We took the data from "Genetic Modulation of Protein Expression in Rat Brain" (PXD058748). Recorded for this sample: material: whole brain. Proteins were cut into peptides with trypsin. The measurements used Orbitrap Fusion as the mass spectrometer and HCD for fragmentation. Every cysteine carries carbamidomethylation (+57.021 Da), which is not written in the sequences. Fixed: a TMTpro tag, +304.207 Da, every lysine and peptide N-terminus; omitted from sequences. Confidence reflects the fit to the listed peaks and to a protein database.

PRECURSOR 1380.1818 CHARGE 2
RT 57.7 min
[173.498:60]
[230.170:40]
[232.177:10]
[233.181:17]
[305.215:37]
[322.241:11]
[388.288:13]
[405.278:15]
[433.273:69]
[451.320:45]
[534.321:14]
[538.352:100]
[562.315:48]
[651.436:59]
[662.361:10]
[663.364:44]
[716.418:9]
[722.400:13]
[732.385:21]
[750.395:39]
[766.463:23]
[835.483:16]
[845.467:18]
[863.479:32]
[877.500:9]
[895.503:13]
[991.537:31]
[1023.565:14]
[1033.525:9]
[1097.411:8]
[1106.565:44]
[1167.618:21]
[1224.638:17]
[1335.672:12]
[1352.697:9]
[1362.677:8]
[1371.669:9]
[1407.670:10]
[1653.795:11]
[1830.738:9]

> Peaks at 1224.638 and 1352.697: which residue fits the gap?
Gap 128.059: glutamine (Q), residue mass 128.059.

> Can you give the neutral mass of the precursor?
The calculation (m/z − 1.00728) × 2 returns 2758.349 Da.

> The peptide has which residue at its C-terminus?
Lysine, K.

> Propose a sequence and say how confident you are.
1. QETSLQDWDQGGSQEDISK (0.99)

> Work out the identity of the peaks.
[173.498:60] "unassigned"
[230.170:40] "unassigned"
[232.177:10] "unassigned"
[233.181:17] "unassigned"
[305.215:37] "intact tag"
[322.241:11] "unassigned"
[388.288:13] "unassigned"
[405.278:15] "a1"
[433.273:69] "b1"
[451.320:45] "y1"
[534.321:14] "a2"
[538.352:100] "y2"
[562.315:48] "b2"
[651.436:59] "y3"
[662.361:10] "unassigned"
[663.364:44] "b3"
[716.418:9] "unassigned"
[722.400:13] "a4"
[732.385:21] "b4-H2O"
[750.395:39] "b4"
[766.463:23] "y4"
[835.483:16] "a5"
[845.467:18] "b5-H2O"
[863.479:32] "b5"
[877.500:9] "y5-H2O"
[895.503:13] "y5"
[991.537:31] "b6"
[1023.565:14] "y6"
[1033.525:9] "unassigned"
[1097.411:8] "unassigned"
[1106.565:44] "b7"
[1167.618:21] "y8"
[1224.638:17] "y9"
[1335.672:12] "y10-NH3"
[1352.697:9] "y10"
[1362.677:8] "unassigned"
[1371.669:9] "prec-NH3(2+)"
[1407.670:10] "b9"
[1653.795:11] "y12"
[1830.738:9] "unassigned"

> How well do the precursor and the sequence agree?
Theoretical m/z 1380.1844; mass error -1.9 ppm.

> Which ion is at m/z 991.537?
You are looking at b6 at m/z 991.537, which corresponds to the first 6 residues (QETSLQ), charge 1+.

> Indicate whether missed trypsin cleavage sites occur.
No, none.

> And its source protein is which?
Isoform L of Band 4.1-like protein 1 (Epb41l1, Q9WTP0-2), residues 1080 to 1098.